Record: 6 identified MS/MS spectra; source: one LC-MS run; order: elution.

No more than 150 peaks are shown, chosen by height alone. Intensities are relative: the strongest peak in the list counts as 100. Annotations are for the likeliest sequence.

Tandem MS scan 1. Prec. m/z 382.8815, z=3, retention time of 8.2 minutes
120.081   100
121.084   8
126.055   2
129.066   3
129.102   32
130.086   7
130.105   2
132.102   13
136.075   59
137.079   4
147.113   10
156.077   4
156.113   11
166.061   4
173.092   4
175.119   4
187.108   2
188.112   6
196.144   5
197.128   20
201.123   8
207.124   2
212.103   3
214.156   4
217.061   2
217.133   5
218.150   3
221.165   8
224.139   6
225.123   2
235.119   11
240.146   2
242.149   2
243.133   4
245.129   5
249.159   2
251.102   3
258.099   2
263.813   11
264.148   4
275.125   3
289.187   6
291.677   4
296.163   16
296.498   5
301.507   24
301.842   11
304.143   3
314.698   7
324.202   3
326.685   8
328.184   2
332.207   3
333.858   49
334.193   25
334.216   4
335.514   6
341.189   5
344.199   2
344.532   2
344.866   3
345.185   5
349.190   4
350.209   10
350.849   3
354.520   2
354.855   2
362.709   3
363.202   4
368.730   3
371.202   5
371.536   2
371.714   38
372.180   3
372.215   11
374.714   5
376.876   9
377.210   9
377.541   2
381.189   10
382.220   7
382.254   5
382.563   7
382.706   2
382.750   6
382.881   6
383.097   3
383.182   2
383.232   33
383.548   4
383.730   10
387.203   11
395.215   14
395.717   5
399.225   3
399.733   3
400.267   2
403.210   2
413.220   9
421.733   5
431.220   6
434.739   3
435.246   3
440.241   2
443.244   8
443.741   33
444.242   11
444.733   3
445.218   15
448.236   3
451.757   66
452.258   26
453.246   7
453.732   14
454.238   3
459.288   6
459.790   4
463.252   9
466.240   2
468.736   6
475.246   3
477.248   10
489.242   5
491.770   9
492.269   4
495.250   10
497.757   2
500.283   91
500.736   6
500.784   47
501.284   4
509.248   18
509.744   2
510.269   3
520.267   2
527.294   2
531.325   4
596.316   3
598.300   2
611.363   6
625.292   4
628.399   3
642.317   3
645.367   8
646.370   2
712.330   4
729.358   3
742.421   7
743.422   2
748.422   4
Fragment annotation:
  129.102 y1-H2O
  130.086 y1-NH3
  130.105 y1-H2O isotope
  136.075 imm(Y)
  137.079 imm(Y) isotope
  147.113 y1
  201.123 y2-NH3
  214.156 a2
  218.150 y2
  224.139 b2-H2O
  225.123 b2-NH3
  242.149 b2
  289.187 y3
  363.202 y7-NH3 2+
  371.714 y7 2+
  372.215 y7 2+ isotope
  376.876 p-H2O 3+
  377.210 p-H2O 3+ isotope
  377.541 p-H2O 3+ 2nd isotope
  382.881 p 3+
  387.203 b3-H2O
  444.733 y8-NH3 2+
  453.246 y8 2+
  531.325 y5
  598.300 b5-H2O
  645.367 y6
  646.370 y6 isotope
  742.421 y7
  743.422 y7 isotope
Best candidate: QLYPNNKAAK
Estimated confidence: 99%
Also possible: none found
Theoretical neutral mass: 1145.6193 Da
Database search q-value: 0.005
Protein: Peptidyl-prolyl cis-trans isomerase FKBP4 (FKBP4, Q02790)
Position in protein: 381-390
Taxon: Homo sapiens

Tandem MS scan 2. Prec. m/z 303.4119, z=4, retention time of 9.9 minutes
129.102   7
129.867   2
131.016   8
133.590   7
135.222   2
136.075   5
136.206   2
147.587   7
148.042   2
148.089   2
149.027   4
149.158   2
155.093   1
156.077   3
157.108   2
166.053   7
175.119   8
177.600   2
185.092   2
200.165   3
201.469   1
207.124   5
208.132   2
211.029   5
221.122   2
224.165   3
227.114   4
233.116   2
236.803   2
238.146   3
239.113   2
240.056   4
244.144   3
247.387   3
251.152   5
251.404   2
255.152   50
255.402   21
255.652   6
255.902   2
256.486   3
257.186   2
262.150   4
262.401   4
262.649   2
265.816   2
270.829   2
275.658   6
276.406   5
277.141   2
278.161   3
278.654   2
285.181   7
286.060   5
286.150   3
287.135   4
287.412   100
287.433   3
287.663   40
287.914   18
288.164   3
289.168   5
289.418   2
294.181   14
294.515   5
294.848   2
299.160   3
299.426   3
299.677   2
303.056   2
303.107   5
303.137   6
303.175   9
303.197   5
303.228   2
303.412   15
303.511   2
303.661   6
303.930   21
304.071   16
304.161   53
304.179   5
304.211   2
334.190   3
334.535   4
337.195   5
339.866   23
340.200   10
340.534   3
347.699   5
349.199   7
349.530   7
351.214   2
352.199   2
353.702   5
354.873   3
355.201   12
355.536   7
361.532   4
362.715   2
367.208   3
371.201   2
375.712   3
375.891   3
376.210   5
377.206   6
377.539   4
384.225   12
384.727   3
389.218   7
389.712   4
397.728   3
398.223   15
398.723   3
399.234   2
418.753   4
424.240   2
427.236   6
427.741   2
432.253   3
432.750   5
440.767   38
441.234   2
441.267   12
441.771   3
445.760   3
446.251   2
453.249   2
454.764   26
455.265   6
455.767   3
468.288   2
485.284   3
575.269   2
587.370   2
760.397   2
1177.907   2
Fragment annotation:
  147.587 b2 2+
  148.042 y1-H2O
  148.089 b2 2+ isotope
  166.053 y1
  221.122 b3 2+
  239.113 y2-CH4SO
  265.816 b6 3+
  277.141 b2-NH3
  287.412 p-CH4SO 4+
  287.663 p-CH4SO 4+ isotope
  287.914 p-CH4SO 4+ 2nd isotope
  288.164 p-CH4SO 4+ 3rd isotope
  303.412 p 4+
  303.661 p 4+ isotope
  347.699 b5 2+
  349.199 b8 3+
  349.530 b8 3+ isotope
  352.199 y3-CH4SO
  389.218 b6-H2O 2+
  389.712 b6-NH3 2+
  398.223 b6 2+
  398.723 b6 2+ isotope
  441.234 b3
  445.760 b7-H2O 2+
  446.251 b7-NH3 2+
  453.249 y4-CH4SO
  454.764 b7 2+
  455.265 b7 2+ isotope
  455.767 b7 2+ 2nd isotope
Best candidate: HRFPRTIHM(ox)
Estimated confidence: 90%
Also possible: none found
Theoretical neutral mass: 1209.6189 Da
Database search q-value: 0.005
Protein: Aminoacylase-1 (ACY1, Q03154)
Position in protein: 133-141
Taxon: Homo sapiens

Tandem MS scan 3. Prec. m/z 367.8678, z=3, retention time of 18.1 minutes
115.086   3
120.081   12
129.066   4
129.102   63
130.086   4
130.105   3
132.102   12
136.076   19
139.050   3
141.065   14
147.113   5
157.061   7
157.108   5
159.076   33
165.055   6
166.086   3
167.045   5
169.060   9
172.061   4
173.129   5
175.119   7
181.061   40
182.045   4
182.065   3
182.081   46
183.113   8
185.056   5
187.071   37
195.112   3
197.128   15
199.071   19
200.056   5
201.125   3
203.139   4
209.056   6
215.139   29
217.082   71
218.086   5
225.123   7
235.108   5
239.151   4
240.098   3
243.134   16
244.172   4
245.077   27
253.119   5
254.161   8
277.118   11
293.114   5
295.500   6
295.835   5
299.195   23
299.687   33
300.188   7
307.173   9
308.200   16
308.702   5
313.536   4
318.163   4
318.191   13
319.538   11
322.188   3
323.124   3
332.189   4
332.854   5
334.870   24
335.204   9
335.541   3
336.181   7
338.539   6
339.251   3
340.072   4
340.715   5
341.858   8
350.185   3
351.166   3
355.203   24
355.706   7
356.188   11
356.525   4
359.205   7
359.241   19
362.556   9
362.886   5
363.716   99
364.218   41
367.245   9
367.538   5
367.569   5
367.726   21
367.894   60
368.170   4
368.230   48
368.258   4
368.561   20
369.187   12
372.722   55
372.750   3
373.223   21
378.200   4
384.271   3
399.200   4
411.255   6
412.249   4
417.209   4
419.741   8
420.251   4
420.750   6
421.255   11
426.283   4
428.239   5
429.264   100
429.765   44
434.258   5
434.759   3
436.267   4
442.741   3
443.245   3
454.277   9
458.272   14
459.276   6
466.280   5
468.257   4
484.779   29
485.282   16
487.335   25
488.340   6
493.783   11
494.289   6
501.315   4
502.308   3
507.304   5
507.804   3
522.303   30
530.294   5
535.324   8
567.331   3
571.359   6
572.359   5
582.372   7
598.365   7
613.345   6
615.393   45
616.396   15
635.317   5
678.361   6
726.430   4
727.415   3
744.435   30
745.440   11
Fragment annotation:
  132.102 y1
  203.139 y2
  215.139 EL-CO internal
  217.082 a2
  218.086 a2 isotope
  225.123 EL-H2O internal
  243.134 EL internal
  244.172 y4 2+
  245.077 b2
  299.687 y5-NH3 2+
  300.188 y5-NH3 2+ isotope
  308.200 y5 2+
  308.702 y5 2+ isotope
  359.241 y3
  363.716 y6-H2O 2+
  364.218 y6-H2O 2+ isotope
  372.722 y6 2+
  373.223 y6 2+ isotope
  420.750 y7-NH3 2+
  429.264 y7 2+
  429.765 y7 2+ isotope
  484.779 y8-H2O 2+
  485.282 y8-H2O 2+ isotope
  487.335 y4
  488.340 y4 isotope
  493.783 y8 2+
  494.289 y8 2+ isotope
  598.365 y5-NH3
  615.393 y5
  616.396 y5 isotope
  726.430 y6-H2O
  727.415 y6-NH3
  744.435 y6
  745.440 y6 isotope
Best candidate: DELEQKRAL
Estimated confidence: 99%
Also possible: none found
Theoretical neutral mass: 1100.5826 Da
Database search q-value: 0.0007
Protein: tRNA selenocysteine 1-associated protein 1 (TRNAU1AP, Q9NX07)
Position in protein: 146-154
Taxon: Homo sapiens
Likely co-fragmented peptide: RPLSKTVRF, 3+, precursor 368.56. Ions: y1 166.086, b2 254.161, y2 322.188, b3 367.245, y3 421.255, b4 454.277, y4 522.303, b5 582.372

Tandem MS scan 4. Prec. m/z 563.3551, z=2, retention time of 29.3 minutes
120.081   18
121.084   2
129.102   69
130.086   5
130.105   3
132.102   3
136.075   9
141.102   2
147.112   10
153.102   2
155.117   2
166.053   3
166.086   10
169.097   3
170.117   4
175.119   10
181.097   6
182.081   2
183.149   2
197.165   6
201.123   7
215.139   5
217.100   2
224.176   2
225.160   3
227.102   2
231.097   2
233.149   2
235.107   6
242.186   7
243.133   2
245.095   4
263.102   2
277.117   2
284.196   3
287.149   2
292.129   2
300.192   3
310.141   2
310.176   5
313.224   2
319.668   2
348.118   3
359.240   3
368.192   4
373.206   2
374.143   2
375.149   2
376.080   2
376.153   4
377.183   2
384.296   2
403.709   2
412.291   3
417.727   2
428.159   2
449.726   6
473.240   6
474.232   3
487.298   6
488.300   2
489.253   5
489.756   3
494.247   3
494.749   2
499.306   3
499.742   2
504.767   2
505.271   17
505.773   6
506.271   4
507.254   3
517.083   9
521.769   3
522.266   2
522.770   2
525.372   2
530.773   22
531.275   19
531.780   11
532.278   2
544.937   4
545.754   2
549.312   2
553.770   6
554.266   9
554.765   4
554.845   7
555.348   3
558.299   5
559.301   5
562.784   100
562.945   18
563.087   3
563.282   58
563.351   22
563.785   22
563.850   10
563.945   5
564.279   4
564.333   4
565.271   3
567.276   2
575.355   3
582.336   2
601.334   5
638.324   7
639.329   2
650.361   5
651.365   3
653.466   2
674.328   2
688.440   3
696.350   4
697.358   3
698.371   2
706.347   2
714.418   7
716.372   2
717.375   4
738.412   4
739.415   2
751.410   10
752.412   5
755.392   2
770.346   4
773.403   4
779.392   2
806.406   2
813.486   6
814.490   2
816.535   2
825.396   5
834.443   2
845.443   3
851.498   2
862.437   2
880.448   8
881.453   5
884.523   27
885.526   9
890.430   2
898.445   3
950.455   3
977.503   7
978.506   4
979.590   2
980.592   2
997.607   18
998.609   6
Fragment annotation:
  129.102 y1-H2O
  130.086 y1-NH3
  130.105 y1-H2O isotope
  136.075 imm(Y)
  147.112 y1
  224.176 b2-H2O
  225.160 b2-NH3
  242.186 b2
  284.196 LAV internal
  310.176 y2
  313.224 b3
  384.296 a4
  412.291 b4
  473.240 y3
  499.306 y8 2+
  525.372 b5
  554.845 p-NH3 2+
  555.348 p-NH3 2+ isotope
  563.351 p 2+
  563.850 p 2+ isotope
  601.334 y4
  653.466 b6
  714.418 y5
  813.486 y6
  814.490 y6 isotope
  816.535 b7
  884.523 y7
  885.526 y7 isotope
  979.590 b8
  980.592 b8 isotope
  997.607 y8
  998.609 y8 isotope
Best candidate: KLAVLKYYK
Estimated confidence: 99%
Also possible: none found
Theoretical neutral mass: 1124.6958 Da
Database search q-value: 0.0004
Protein: Ubiquitin-ribosomal protein eS31 fusion protein (RPS27A, P62979)
Position in protein: 99-107
Taxon: Homo sapiens

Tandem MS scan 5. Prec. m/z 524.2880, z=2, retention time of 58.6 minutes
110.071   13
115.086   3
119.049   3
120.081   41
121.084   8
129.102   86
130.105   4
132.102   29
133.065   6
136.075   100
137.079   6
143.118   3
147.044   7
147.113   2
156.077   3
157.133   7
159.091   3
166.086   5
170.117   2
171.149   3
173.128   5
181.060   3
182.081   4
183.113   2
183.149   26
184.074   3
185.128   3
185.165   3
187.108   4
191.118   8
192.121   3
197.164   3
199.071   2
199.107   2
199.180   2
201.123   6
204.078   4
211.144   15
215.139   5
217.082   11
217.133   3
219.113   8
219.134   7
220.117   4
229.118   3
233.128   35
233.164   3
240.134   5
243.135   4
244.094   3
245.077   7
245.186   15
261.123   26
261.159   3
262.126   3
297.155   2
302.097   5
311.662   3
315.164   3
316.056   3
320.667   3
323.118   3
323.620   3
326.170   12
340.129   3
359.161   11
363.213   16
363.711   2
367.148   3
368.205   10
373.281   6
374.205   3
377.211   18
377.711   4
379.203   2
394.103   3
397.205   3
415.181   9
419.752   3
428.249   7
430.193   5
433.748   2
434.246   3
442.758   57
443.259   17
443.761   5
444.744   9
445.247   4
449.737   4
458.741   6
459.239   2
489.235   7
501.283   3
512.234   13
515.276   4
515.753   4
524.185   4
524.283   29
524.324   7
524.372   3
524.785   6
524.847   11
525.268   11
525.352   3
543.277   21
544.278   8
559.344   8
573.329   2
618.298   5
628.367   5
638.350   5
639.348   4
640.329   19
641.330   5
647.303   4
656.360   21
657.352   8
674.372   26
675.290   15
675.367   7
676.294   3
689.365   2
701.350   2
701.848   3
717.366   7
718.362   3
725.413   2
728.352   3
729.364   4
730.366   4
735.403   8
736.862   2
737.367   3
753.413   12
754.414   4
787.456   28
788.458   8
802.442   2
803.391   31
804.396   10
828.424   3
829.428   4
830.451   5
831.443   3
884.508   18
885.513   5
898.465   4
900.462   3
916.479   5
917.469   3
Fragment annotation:
  132.102 y1
  136.075 imm(Y)
  137.079 imm(Y) isotope
  183.149 PL-CO internal
  201.123 LD-CO internal
  211.144 PL internal
  229.118 LD internal
  233.128 a2
  245.186 y2
  261.123 b2
  262.126 b2 isotope
  297.155 GEK-H2O internal
  302.097 DGE internal
  315.164 GEK internal
  326.170 PLD internal
  373.281 y3
  374.205 b3
  415.181 LDGE internal
  428.249 GEKI internal
  430.193 DGEK internal
  433.748 y8-H2O 2+
  434.246 y8-NH3 2+
  442.758 y8 2+
  443.259 y8 2+ isotope
  443.761 y8 2+ 2nd isotope
  449.737 b8-H2O 2+
  458.741 b8 2+
  459.239 b8 2+ isotope
  489.235 b4
  512.234 PLDGE internal
  559.344 y5
  640.329 PLDGEK internal
  641.330 PLDGEK internal isotope
  656.360 y6-H2O
  674.372 y6
  787.456 y7
  788.458 y7 isotope
  803.391 b7
  804.396 b7 isotope
  884.508 y8
  885.513 y8 isotope
  898.465 b8-H2O
  916.479 b8
Best candidate: YPLDGEKIL
Estimated confidence: 99%
Also possible: none found
Theoretical neutral mass: 1046.5648 Da
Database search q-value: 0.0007
Protein: Actin-related protein 10 (ACTR10, Q9NZ32)
Position in protein: 248-256
Taxon: Homo sapiens

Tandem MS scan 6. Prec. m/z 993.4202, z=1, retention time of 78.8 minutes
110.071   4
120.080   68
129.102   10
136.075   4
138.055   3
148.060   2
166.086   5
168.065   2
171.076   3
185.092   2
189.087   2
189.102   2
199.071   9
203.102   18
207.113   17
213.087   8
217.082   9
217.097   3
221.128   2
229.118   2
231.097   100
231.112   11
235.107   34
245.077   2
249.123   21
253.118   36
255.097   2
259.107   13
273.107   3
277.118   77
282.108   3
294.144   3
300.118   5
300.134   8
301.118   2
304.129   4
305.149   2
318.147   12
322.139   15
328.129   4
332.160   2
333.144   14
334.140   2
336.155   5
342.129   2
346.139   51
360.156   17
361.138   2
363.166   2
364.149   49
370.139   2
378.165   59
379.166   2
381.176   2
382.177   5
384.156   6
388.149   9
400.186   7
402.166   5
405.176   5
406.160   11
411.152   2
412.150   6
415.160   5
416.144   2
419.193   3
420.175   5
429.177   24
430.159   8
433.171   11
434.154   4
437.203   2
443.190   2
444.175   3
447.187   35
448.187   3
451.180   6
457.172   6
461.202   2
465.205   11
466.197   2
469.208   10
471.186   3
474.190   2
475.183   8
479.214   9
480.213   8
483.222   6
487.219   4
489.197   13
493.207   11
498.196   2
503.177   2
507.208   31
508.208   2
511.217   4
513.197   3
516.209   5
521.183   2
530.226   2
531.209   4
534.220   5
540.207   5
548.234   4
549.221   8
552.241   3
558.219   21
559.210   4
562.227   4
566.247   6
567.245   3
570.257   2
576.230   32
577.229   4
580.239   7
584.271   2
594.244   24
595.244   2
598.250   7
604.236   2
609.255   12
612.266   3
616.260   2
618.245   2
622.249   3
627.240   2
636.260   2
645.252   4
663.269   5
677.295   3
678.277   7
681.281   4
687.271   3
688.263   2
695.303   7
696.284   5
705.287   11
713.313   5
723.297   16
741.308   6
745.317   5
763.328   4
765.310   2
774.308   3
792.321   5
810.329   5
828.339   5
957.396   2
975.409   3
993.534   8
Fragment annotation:
  120.080 imm(F)
  166.086 y1
  203.102 a2
  231.097 b2
  235.107 y2-H2O
  253.118 y2
  304.129 SFS-H2O internal
  322.139 SFS internal
  346.139 FES-H2O internal
  364.149 FES internal
  378.165 b3
  379.166 b3 isotope
  382.177 y3-H2O
  388.149 EFE-H2O internal
  400.186 y3
  406.160 EFE internal
  451.180 ESFS internal
  469.208 y4-H2O
  479.214 a4
  487.219 y4
  489.197 b4-H2O
  507.208 b4
  508.208 b4 isotope
  511.217 FESF internal
  566.247 a5
  576.230 b5-H2O
  577.229 b5-H2O isotope
  594.244 b5
  595.244 b5 isotope
  598.250 y5-H2O
  616.260 y5
  713.313 a6
  723.297 b6-H2O
  741.308 b6
  745.317 y6-H2O
  763.328 y6
  810.329 b7-H2O
  828.339 b7
  975.409 p-H2O
Best candidate: TEFESFSF
Estimated confidence: 99%
Also possible: none found
Theoretical neutral mass: 992.4127 Da
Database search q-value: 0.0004
Protein: Caspase-3 (CASP3, P42574)
Position in protein: 245-252
Taxon: Homo sapiens

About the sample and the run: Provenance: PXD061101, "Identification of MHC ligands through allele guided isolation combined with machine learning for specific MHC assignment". Origin (species): Homo sapiens. The sample: strain: LP-1; material: cell line MHC class I immunopeptides; extract: 50% acetonitrile C18 elution. Proteolytic digestion was not part of the sample preparation. The fragmentation method was HCD, and the measurements were made on Q Exactive.